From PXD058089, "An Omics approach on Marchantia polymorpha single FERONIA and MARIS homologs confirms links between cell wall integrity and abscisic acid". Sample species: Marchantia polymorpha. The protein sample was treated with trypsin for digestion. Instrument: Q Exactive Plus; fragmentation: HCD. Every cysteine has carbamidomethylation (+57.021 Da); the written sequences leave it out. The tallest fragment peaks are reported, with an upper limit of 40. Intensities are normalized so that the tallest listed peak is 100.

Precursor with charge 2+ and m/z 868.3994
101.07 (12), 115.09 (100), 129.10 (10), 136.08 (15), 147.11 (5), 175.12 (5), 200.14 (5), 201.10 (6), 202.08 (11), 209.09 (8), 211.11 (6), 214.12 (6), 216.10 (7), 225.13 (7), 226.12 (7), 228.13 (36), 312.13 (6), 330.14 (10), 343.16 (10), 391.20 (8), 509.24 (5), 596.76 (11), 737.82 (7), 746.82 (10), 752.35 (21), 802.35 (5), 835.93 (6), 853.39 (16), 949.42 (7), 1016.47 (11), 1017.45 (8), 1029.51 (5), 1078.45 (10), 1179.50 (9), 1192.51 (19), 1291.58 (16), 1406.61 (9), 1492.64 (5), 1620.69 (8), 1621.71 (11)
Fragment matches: 1621.71 = y14; 228.13 = b3 +GGL; 343.16 = b4 +D; 949.42 = b9; 1078.45 = b10 +E; 1192.51 = b11 +N; 596.76 = b11++; 1291.58 = b12 +V; 1492.64 = b14 +NS; 746.82 = b14++; 1620.69 = b15 +Q; 226.12 = y2-H2O; 737.82 = b14-H2O++; 802.35 = b15-NH3++; 200.14 = a3; 101.07 = Q immonium
Proposed peptide: GGLDFTKDDENVNSQP
Assignment confidence: strong
PTMs: none; Precursor mass error: +8.4 ppm; Matched intensity: 38%; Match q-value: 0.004; From protein: Ribulose bisphosphate carboxylase large chain (rbcL, P06292); Protein positions: 195-210; Species: Marchantia polymorpha; Stretches of unproven order: F5-D9, N13-S14